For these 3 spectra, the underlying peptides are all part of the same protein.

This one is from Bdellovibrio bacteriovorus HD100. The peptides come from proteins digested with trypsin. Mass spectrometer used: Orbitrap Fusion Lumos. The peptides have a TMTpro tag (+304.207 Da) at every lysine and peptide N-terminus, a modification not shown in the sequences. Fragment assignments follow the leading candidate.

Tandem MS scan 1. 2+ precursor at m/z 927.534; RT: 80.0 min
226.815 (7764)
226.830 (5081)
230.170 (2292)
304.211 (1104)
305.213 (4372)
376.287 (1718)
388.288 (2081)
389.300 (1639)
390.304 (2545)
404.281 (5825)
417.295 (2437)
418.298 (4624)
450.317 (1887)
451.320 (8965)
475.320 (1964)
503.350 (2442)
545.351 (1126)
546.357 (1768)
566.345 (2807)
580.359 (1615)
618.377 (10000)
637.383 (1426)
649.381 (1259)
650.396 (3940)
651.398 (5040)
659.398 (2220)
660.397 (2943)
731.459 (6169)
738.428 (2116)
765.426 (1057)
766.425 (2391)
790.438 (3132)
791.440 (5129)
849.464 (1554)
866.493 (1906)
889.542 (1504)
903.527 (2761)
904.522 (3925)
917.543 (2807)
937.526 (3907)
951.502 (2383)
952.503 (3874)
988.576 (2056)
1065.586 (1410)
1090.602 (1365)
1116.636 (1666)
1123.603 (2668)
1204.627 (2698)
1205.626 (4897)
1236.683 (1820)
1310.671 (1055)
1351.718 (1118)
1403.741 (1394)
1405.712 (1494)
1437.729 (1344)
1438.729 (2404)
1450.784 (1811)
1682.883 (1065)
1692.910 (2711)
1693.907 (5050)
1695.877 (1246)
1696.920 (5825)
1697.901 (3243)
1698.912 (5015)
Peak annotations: 451.320: y1 +K, 566.345: y2 +D, 637.383: y3 +A, 738.428: y4 +T, 866.493: y5 +Q, 937.526: y6 +A, 1123.603: y7 +W, 1236.683: y8 +I, 1351.718: y9 +D, 1450.784: y10 +V, 404.281: b1 +V, 503.350: b2 +V, 618.377: b3 +D, 731.459: b4 +I, 917.543: b5 +W, 988.576: b6 +A, 1116.636: b7 +Q, 1403.741: b10 +TAD, 849.464: y5-NH3, 376.287: a1, 889.542: a5, 305.213: cleaved tag
Candidates, best first:
* VVDIWAQTADK (confidence 99%)
Probably mixed in: IGANMIWDAEK/2 at m/z 928.51, with 475.320: b2, 546.357: b3, 580.359: y2, 651.398: y3, 660.397: b4, 766.425: y4, 791.440: b5, 904.522: b6, 952.503: y5, 1065.586: y6, 1090.602: b7, 1205.626: b8, 1310.671: y8, 1405.712: b10, 1438.729: y10

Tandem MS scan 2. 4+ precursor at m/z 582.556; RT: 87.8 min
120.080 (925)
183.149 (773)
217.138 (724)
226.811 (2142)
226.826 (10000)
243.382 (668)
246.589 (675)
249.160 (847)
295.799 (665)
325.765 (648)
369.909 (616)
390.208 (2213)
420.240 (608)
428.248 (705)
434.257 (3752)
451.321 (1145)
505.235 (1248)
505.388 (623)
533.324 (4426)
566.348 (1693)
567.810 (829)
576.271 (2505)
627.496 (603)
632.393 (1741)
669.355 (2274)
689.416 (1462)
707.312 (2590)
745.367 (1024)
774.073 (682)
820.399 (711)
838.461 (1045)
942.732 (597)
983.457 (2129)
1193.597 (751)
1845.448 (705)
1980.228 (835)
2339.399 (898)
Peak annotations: 390.208: y4, 505.235: y5 +D, 576.271: y6 +A, 707.312: y7 +M, 820.399: y8 +I, 983.457: y9 +Y, 1193.597: y11 +PI, 434.257: b1 +E, 533.324: b2 +V, 632.393: b3 +V, 689.416: b4 +G, 120.080: immonium F
Candidates, best first:
* EVVGPSFNPIYIMADSGAR (confidence 99%)

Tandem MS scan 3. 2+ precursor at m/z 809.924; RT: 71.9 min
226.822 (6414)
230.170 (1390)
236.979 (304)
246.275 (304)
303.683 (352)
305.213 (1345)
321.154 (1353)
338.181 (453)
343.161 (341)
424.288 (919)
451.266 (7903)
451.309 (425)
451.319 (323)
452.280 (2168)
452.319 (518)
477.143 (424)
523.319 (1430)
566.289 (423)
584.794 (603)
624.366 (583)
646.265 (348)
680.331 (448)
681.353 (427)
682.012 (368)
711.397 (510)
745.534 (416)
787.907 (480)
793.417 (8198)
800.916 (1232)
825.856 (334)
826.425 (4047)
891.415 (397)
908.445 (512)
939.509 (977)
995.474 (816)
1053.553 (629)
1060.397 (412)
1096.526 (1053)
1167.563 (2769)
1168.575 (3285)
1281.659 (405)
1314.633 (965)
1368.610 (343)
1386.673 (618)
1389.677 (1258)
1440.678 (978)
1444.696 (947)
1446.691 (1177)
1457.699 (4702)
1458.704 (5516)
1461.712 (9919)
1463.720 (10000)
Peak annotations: 338.181: y2 +YR, 451.266: y3 +L, 566.289: y4 +D, 680.331: y5 +N, 793.417: y6 +L, 908.445: y7 +D, 995.474: y8 +S, 1096.526: y9 +T, 1167.563: y10 +A, 452.280: b1 +F, 523.319: b2 +A, 624.366: b3 +T, 711.397: b4 +S, 826.425: b5 +D, 939.509: b6 +L, 1053.553: b7 +N, 1168.575: b8 +D, 1281.659: b9 +L, 321.154: y2-NH3, 891.415: y7-NH3, 424.288: a1, 800.916: prec-H2O++, 343.161: int. DLN, 305.213: cleaved tag
Candidates, best first:
* FATSDLNDLYR (confidence 99%)

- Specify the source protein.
  DNA-directed RNA polymerase subunit beta' (rpoC, Q6MJ10).

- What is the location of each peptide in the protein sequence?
  FATSDLNDLYR (260-270), VVDIWAQTADK (669-679), EVVGPSFNPIYIMADSGAR (699-717).

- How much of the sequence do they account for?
  They cover 41 of 1375 residues (3%).